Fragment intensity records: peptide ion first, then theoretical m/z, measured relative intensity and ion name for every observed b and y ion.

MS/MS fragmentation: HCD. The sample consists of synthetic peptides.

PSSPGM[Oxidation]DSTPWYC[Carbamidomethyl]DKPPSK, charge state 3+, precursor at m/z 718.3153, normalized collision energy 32
> 147.113 10.0 <y1>
> 185.092 14.0 <b2>
> 234.145 4.0 <y2>
> 272.124 10.0 <b3>
> 278.676 4.0 <y5^2>
> 331.198 12.0 <y3>
> 416.205 7.0 <y7^2>
> 426.198 6.0 <b5>
> 428.250 100.0 <y4>
> 497.737 11.0 <y8^2>
> 556.345 29.0 <y5>
> 573.234 4.0 <b6>
> 590.776 4.0 <y9^2>
> 639.303 31.0 <y10^2>
> 671.372 14.0 <y6>
> 688.261 11.0 <b7>
> 689.827 3.0 <y11^2>
> 775.293 4.0 <b8>
> 831.403 39.0 <y7>
> 864.374 2.0 <y14^2>
> 876.340 16.0 <b9>
> 892.885 3.0 <y15^2>
> 941.411 11.0 <y16^2>
> 984.927 3.0 <y17^2>
> 994.466 39.0 <y8>
> 1159.472 3.0 <b11>
> 1180.546 13.0 <y9>
> 1277.598 29.0 <y10>
> 1378.646 2.0 <y11>
> 1465.678 2.0 <y12>

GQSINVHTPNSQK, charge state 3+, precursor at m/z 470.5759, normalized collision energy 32
> 147.113 64.0 <y1>
> 186.087 69.0 <b2>
> 273.119 7.0 <b3>
> 275.171 9.0 <y2>
> 287.153 5.0 <y5^2>
> 362.203 11.0 <y3>
> 406.206 38.0 <y7^2>
> 512.762 57.0 <y9^2>
> 569.304 20.0 <y10^2>
> 573.299 100.0 <y5>
> 612.820 66.0 <y11^2>
> 674.347 78.0 <y6>
> 811.406 72.0 <y7>
> 910.474 20.0 <y8>
> 1024.517 23.0 <y9>

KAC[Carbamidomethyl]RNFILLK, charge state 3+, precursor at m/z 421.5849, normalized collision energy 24
> 147.113 53.7 <y1>
> 260.197 11.9 <y2>
> 373.281 7.5 <y3>
> 445.737 26.9 <b7^2>
> 502.279 59.7 <b8^2>
> 532.308 28.4 <y8^2>
> 558.821 37.3 <b9^2>
> 567.826 100.0 <y9^2>
> 1003.551 9.0 <b8>

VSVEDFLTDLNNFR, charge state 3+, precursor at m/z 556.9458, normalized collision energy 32
> 175.119 20.0 <y1>
> 187.108 100.0 <b2>
> 322.187 11.6 <y2>
> 436.230 13.7 <y3>
> 530.246 2.1 <b5>
> 550.273 46.3 <y4>
> 663.357 50.5 <y5>
> 778.384 11.6 <y6>
> 879.432 13.7 <y7>
> 992.516 7.4 <y8>
> 1139.584 3.2 <y9>
> 1254.611 4.2 <y10>
> 1347.643 7.4 <b12>

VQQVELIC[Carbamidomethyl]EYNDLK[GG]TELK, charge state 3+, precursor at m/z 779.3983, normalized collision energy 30
> 147.113 16.0 <y1>
> 228.134 100.0 <b2>
> 260.197 17.0 <y2>
> 356.193 29.0 <b3>
> 389.239 7.0 <y3>
> 423.258 2.0 <y6^2>
> 455.261 9.0 <b4>
> 490.287 33.0 <y4>
> 537.793 2.0 <y8^2>
> 584.304 7.0 <b5>
> 619.325 7.0 <y9^2>
> 683.846 3.0 <y10^2>
> 697.388 14.0 <b6>
> 732.425 29.0 <y5>
> 763.861 31.0 <y11^2>
> 810.472 6.0 <b7>
> 820.403 19.0 <y12^2>
> 845.509 20.0 <y6>
> 876.945 8.0 <y13^2>
> 941.467 11.0 <y14^2>
> 960.536 21.0 <y7>
> 991.001 7.0 <y15^2>
> 1055.030 7.0 <y16^2>
> 1074.579 39.0 <y8>
> 1099.545 4.0 <b9>
> 1237.642 30.0 <y9>
> 1366.685 19.0 <y10>
> 1526.716 37.0 <y11>
> 1639.800 10.0 <y12>
> 1752.884 2.0 <y13>

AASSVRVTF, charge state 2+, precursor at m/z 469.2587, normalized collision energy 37
> 143.081 41.0 <b2>
> 166.086 25.0 <y1>
> 230.114 4.0 <b3>
> 267.134 8.0 <y2>
> 522.303 14.0 <y4>
> 572.315 8.0 <b6>
> 621.372 22.0 <y5>
> 708.404 39.0 <y6>
> 772.431 1.0 <b8>
> 795.436 100.0 <y7>
> 866.473 16.0 <y8>

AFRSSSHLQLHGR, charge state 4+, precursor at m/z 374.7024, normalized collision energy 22
> 175.119 7.0 <y1>
> 185.103 17.0 <y3^2>
> 188.111 1.0 <b3^2>
> 219.113 2.0 <b2>
> 231.627 1.0 <b4^2>
> 232.140 46.0 <y2>
> 241.645 4.0 <y4^2>
> 275.143 2.0 <b5^2>
> 287.500 39.0 <y7^3>
> 305.675 5.0 <y5^2>
> 316.510 10.0 <y8^3>
> 318.659 2.0 <b6^2>
> 338.842 2.0 <b9^3>
> 345.521 2.0 <y9^3>
> 362.217 58.0 <y6^2>
> 369.199 42.0 <y3>
> 387.188 29.0 <b7^2>
> 422.223 16.0 <b11^3>
> 426.566 33.0 <y11^3>
> 430.746 48.0 <y7^2>
> 443.730 16.0 <b8^2>
> 462.246 14.0 <b4>
> 474.262 13.0 <y8^2>
> 475.588 100.0 <y12^3>
> 482.283 23.0 <y4>
> 507.759 55.0 <b9^2>
> 517.778 3.0 <y9^2>
> 549.278 11.0 <b5>
> 561.294 3.0 <y10^2>
> 564.301 16.0 <b10^2>
> 610.342 14.0 <y5>
> 636.310 20.0 <b6>
> 723.426 5.0 <y6>
> 773.369 3.0 <b7>
> 886.453 2.0 <b8>

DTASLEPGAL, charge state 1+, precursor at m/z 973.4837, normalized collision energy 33
> 132.102 4.0 <y1>
> 203.139 7.0 <y2>
> 217.082 7.0 <b2>
> 260.160 7.0 <y3>
> 288.119 4.0 <b3>
> 357.213 100.0 <y4>
> 375.151 11.0 <b4>
> 486.256 2.0 <y5>
> 488.235 3.0 <b5>
> 617.278 4.0 <b6>

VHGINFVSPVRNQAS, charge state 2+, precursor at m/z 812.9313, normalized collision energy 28
> 237.135 100.0 <b2>
> 294.156 45.5 <b3>
> 407.240 29.1 <b4>
> 521.283 14.6 <b5>
> 575.290 7.3 <y5>
> 660.862 3.6 <b12^2>
> 668.352 27.3 <b6>
> 724.891 16.4 <b13^2>
> 760.410 27.3 <b14^2>
> 763.397 72.7 <y14^2>
> 767.420 27.3 <b7>
> 771.411 36.4 <y7>
> 854.452 12.7 <b8>
> 858.443 58.2 <y8>
> 957.511 34.5 <y9>
> 1050.573 3.6 <b10>
> 1104.580 21.8 <y10>
> 1206.674 3.6 <b11>
> 1218.623 52.7 <y11>
> 1331.707 10.9 <y12>
> 1388.728 81.8 <y13>

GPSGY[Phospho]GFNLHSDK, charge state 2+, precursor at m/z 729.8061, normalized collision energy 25
> 147.113 33.0 <y1>
> 155.081 18.0 <b2>
> 242.114 36.0 <b3>
> 262.140 10.0 <y2>
> 349.172 54.0 <y3>
> 486.231 60.0 <y4>
> 542.165 17.0 <b5>
> 599.315 15.0 <y5>
> 609.253 61.0 <y10^2>
> 652.769 100.0 <y11^2>
> 656.753 35.0 <b12^2>
> 701.295 71.0 <y12^2>
> 713.358 42.0 <y6>
> 860.426 14.0 <y7>
> 917.448 78.0 <y8>
> 973.382 16.0 <b9>
> 1110.440 51.0 <b10>
> 1160.477 12.0 <y9>
> 1217.499 50.0 <y10>
> 1304.531 60.0 <y11>

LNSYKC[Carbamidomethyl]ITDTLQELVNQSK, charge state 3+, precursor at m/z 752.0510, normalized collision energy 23
> 147.113 27.0 <y1>
> 228.134 10.0 <b2>
> 234.145 21.0 <y2>
> 473.254 39.0 <y8^2>
> 476.246 78.0 <y4>
> 529.796 27.0 <y9^2>
> 548.261 14.0 <b9^2>
> 575.315 97.0 <y5>
> 598.784 44.0 <b10^2>
> 606.325 14.0 <b5>
> 655.326 17.0 <b11^2>
> 688.399 81.0 <y6>
> 719.356 67.0 <b12^2>
> 744.899 13.0 <y13^2>
> 766.355 18.0 <b6>
> 783.877 60.0 <b13^2>
> 817.441 98.0 <y7>
> 840.419 33.0 <b14^2>
> 879.439 29.0 <b7>
> 945.500 100.0 <y8>
> 946.975 20.0 <b16^2>
> 1058.584 25.0 <y9>
> 1196.562 24.0 <b10>
> 1309.646 23.0 <b11>

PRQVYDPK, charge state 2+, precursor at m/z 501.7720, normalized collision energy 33
> 147.113 15.0 <y1>
> 244.166 75.0 <y2>
> 254.161 4.0 <b2>
> 382.220 1.0 <b3>
> 481.288 2.0 <b4>
> 644.352 3.0 <b5>
> 759.378 100.0 <b6>